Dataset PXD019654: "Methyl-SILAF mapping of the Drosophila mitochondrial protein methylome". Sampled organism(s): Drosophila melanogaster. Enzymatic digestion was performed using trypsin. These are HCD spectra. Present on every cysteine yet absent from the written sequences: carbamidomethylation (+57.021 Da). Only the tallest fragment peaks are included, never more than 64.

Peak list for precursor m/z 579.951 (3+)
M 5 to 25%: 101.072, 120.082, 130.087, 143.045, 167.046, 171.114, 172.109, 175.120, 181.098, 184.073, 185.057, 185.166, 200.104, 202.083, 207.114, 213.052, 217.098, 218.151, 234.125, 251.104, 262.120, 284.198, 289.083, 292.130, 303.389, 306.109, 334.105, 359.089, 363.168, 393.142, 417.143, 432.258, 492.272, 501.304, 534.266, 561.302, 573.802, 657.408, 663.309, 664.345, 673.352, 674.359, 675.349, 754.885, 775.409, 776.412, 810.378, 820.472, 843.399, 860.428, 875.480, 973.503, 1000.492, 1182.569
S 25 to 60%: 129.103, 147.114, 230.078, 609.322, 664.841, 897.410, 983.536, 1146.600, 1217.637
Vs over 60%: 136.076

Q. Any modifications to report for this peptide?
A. No reportable modification.

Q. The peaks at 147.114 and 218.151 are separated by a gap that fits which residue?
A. That is a gap of 71.037, so it matches alanine (A) (residue mass 71.037).

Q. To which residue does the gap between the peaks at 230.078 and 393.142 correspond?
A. It works out to 163.064, which fits tyrosine (Y) (residue mass 163.063).

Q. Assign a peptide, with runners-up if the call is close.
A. NDYQAYYYRPSVAK
Posterior probability: 0.99

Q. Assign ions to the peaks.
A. [(136.08, "imm. Y"), (230.08, "b2+"), (1217.64, "y10+"), (983.54, "y8+"), (1146.60, "y9+"), (147.11, "y1+"), (129.10, "y1-H2O+"), (609.32, "y10++"), (664.84, "y11-NH3++"), (202.08, "a2+"), (820.47, "y7+"), (130.09, "y1-NH3+"), (218.15, "y2+"), (292.13, "YQ internal"), (363.17, "YQA internal"), (393.14, "b3+"), (101.07, "imm. Q"), (501.30, "y5+"), (573.80, "y9++"), (673.35, "y11++"), (213.05, "b2-NH3+"), (492.27, "y8++"), (664.35, "y11-H2O++"), (754.89, "y12++"), (172.11, "QA-CO internal"), (171.11, "VA internal"), (200.10, "QA internal"), (657.41, "y6+")]

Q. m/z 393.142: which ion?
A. The identity of the m/z 393.142 peak is b3+: the first 3 residues (NDY), charge 1+.

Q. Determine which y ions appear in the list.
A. y1, y2, y5, y6, y7, y8, y9, y10, y11 and y12.

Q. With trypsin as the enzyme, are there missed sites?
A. Zero missed sites.